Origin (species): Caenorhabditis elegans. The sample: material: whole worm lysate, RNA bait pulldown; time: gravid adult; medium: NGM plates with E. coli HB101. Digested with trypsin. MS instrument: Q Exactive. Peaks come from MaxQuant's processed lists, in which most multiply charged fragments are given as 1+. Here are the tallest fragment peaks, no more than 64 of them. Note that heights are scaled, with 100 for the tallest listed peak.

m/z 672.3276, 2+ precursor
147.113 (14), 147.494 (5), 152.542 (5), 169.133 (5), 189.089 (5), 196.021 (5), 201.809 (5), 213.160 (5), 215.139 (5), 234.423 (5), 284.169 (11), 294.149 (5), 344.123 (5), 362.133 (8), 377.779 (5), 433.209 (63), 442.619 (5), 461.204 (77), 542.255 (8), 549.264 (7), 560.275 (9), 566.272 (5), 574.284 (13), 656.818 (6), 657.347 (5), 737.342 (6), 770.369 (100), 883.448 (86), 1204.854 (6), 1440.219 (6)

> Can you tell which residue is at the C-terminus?
Lysine (K).

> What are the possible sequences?
1. [Gln->pyro-Glu]-QSYVIVEEEHK - 99%

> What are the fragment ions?
y1: 147.113
y2: 284.169
y4: 542.255
y6: 770.369
y7: 883.448
b3: 362.133
b4: 461.204
b5: 574.284
b3-H2O: 344.123
a4: 433.209
int. VI: 213.160

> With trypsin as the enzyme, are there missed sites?
No.

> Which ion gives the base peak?
m/z 770.369 = y6; the last 6 residues (VEEEHK), charge 1+.

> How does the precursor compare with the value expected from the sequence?
By calculation the m/z is 672.3275, which means an error of +0.1 ppm.